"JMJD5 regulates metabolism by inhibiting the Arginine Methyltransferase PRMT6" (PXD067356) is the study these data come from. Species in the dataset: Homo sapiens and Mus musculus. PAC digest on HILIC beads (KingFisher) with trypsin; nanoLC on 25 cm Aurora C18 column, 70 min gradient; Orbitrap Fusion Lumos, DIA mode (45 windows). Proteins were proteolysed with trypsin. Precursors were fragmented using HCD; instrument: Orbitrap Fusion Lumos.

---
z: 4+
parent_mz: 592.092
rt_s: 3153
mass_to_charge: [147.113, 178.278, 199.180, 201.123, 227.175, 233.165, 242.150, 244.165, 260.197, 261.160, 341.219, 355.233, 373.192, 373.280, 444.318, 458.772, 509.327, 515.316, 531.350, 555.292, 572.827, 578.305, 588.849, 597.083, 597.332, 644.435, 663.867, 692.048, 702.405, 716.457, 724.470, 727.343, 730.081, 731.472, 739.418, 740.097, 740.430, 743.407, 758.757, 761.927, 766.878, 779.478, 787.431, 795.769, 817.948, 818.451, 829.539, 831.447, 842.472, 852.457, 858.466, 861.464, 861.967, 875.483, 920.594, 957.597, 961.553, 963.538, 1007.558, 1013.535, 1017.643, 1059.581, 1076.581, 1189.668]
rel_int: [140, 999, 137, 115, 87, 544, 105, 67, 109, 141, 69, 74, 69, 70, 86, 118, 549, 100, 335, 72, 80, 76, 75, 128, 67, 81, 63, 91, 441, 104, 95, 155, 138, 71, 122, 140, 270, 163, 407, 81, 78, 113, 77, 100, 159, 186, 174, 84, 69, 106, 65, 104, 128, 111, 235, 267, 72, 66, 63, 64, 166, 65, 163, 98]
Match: FLLERIAPVHIDTESISALIK (0.99)
Formula: C109H181N27O31 | Monoisotopic mass: 2364.3417 Da | Bond coverage: 14 of 20 | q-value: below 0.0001 | Stretches of unproven order: L3-A7, P8-V9, T13-E14
Ion assignments: 147.113: y1 | 233.165: a2 | 260.197: y2 | 261.160: b2 | 373.280: y3 | 444.318: y4 | 531.350: y5 | 588.849: b10²⁺ | 644.435: y6 | 663.867: y12²⁺ | 702.405: y19³⁺ | 731.472: y7 | 740.097: y20³⁺ | 740.430: y20³⁺ isotope | 761.927: y14²⁺ | 817.948: b14²⁺ | 818.451: b14²⁺ isotope | 852.457: b15-H2O²⁺ | 861.464: b15²⁺ | 861.967: b15²⁺ isotope | 961.553: y9 | 1076.581: y10 | 1189.668: y11